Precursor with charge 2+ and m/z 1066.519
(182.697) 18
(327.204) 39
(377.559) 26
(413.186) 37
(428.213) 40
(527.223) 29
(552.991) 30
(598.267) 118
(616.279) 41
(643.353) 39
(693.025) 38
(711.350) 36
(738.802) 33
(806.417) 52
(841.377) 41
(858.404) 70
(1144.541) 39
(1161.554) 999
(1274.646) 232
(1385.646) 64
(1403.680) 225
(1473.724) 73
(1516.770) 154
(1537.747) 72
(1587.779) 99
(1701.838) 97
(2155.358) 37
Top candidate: EMGLNALEIPEEYGGPGLSR
Confidence: 0.90
Calculated monoisotopic mass: 2131.0256 Da
Matched intensity: 81%
Backbone bonds with an ion: 7 of 19
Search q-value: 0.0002
Protein match: Acyl-CoA dehydrogenase, C-terminal domain protein (HMP0721_1528, E6MHP3)
Position in protein: 47-66
Neutral mass: 2131.023 Da
Order not fixed by the main ion series: E1-L4, N5-A6, P10-E12, G14-R20
Peak annotations:
643.353 → y(7)
806.417 → y(8)
1161.554 → y(11)
1274.646 → y(12)
1403.680 → y(13)
1516.770 → y(14)
1701.838 → y(16)
616.279 → b(6)
858.404 → b(8)
1144.541 → y(11)-17
413.186 → b(4)-18
527.223 → b(5)-18
598.267 → b(6)-18
711.350 → b(7)-18
841.377 → b(8)-17
428.213 → int(NALE)

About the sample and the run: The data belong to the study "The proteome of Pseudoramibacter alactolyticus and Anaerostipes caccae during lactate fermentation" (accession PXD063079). The study's record names Anaerostipes caccae and Pseudoramibacter alactolyticus. Conditions of this sample: material: cells; time: mid-exponential phase. The sample was digested using trypsin. Fragment spectra were generated by HCD and measured on Q Exactive.